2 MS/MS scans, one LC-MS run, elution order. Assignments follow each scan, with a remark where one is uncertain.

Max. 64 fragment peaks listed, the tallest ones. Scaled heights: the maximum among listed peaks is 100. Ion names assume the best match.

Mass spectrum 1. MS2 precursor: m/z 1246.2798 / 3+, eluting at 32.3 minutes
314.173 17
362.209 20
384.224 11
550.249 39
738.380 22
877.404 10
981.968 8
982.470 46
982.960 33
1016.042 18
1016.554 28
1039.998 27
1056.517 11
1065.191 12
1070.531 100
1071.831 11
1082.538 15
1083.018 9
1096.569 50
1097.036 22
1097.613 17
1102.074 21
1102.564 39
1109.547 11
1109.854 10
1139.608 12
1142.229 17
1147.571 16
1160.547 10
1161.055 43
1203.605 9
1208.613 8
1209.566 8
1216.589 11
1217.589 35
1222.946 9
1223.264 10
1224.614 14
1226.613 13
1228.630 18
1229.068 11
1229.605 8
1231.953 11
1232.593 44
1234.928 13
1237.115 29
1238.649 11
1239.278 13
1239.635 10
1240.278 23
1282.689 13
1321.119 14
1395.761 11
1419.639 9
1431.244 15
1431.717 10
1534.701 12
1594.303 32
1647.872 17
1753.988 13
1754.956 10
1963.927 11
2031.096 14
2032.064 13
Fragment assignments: 1282.689 is y12, 1395.761 is y13 +L, 1226.613 is y22++, 1594.303 is y29++, 314.173 is b3 +AIE, 550.249 is b5 +VD[Cation:Na], 877.404 is b8 +PTE, 1321.119 is b24++, 1208.613 is y11-NH3, 1082.538 is y20-NH3++, 1240.278 is p-H2O+++
Candidate: AIEVDPTEAEAHRDAALC[Carbamidomethyl]QLELGEPEAAAQLLQR + a sodium ion in place of a proton (+21.982 Da) (site open) - toss-up, 40%
Neutral mass: 3735.818 Da

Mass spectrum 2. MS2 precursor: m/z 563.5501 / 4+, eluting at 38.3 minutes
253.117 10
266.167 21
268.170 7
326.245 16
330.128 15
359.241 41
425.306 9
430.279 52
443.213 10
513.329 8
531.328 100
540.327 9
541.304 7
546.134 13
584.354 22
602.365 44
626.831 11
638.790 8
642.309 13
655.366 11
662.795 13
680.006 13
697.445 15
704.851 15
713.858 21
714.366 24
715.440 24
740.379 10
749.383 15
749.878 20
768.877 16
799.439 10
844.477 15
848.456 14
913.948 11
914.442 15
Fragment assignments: 359.241 is y3 +LAR, 430.279 is y4 +A, 531.328 is y5 +T, 266.167 is y5++, 602.365 is y6 +A, 626.831 is y12++, 713.858 is y14++ +SS, 749.383 is y15++ +A, 913.948 is y18++ +DDV, 326.245 is b3 +VLI, 655.366 is b6 +VDD, 584.354 is y6-H2O, 697.445 is y7-H2O, 704.851 is y14-H2O++, 740.379 is y15-H2O++, 330.128 is int VDD, 443.213 is int IVDD, 714.366 is y14++ isotope, 749.878 is y15++ isotope, 914.442 is y18++ isotope
Candidate: VLIVDDVASSGDTLELATALAR + a sodium ion in place of a proton (+21.982 Da) (site open) - very likely, 90%
Protein match: Phosphoribosyl transferase domain protein (MXAN_1075, Q1DDD8)
Location: 170-191
Neutral mass: 2250.171 Da

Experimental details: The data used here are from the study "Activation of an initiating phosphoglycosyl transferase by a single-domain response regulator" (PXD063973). The biological source of the sample is Myxococcus xanthus DK 1622. Sample conditions: strain: DK1622 background; material: cells. Peptides were produced with trypsin as the protease. The instrument in this experiment was Orbitrap Exploris 480; ions were fragmented by HCD.